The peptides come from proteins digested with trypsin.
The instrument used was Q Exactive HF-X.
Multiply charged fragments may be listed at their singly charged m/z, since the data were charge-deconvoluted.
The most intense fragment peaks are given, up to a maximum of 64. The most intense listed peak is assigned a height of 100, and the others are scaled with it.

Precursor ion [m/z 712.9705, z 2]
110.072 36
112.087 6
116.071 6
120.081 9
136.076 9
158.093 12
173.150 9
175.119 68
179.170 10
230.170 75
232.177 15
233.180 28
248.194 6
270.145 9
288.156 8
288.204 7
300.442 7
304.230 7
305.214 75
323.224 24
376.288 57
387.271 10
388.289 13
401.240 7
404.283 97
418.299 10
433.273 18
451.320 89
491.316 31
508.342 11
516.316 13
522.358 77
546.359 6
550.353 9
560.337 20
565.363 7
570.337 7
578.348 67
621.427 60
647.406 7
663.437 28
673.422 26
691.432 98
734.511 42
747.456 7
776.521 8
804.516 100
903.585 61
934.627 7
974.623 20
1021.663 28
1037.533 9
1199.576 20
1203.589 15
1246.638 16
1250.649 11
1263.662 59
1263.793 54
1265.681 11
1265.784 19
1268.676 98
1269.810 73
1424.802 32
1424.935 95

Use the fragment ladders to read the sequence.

For the precursor at m/z 712.9705 in charge state 2+, the neutral mass is 1423.926 Da.

We read the y series from the C-terminus, starting from water plus a proton (19.018):
y1 451.320: +432.302 = K(+304.21)
y2 522.358: +71.038 = A
y3 621.427: +99.069 = V
y4 734.511: +113.084 = L/I
y6 934.627: +200.116 = a gap that fits L/I + S, or T + V (order open)
y7 1021.663: +87.036 = S
Intact peptide (MH+) less the final y ion: 403.27 = V with the terminal +304.21

With a proton (1.007) as the starting point, the b ladder from the N-terminus reads:
b1 404.283: +403.276 = V with the terminal +304.21
b2 491.316: +87.033 = S
b3 578.348: +87.032 = S
b4 691.432: +113.084 = L/I
b5 804.516: +113.084 = L/I
b6 903.585: +99.069 = V
b7 974.623: +71.038 = A
Beyond the last b ion, up to the whole peptide (MH+, less water): 432.30 = K(+304.21)

Result: (tmtpro)-VSSIIVAK(tmtpro), 1423.926 Da (calculated). The masses do not tell L from I, so that choice is not read from the ladders.

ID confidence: very strong
Annotation: 804.516 b5, 691.432 b4, 404.283 b1, 1424.935 p, 451.320 y1, 522.358 y2, 305.214 intact tag, 578.348 b3, 903.585 b6, 621.427 y3, 376.288 a1, 734.511 y4, 491.316 b2, 663.437 a4, 1021.663 y7, 673.422 b4-18, 560.337 b3-18, 974.623 b7, 270.145 internal SSI-18, 550.353 a3, 776.521 a5, 288.156 internal SSI, 934.627 y6, 401.240 internal SSII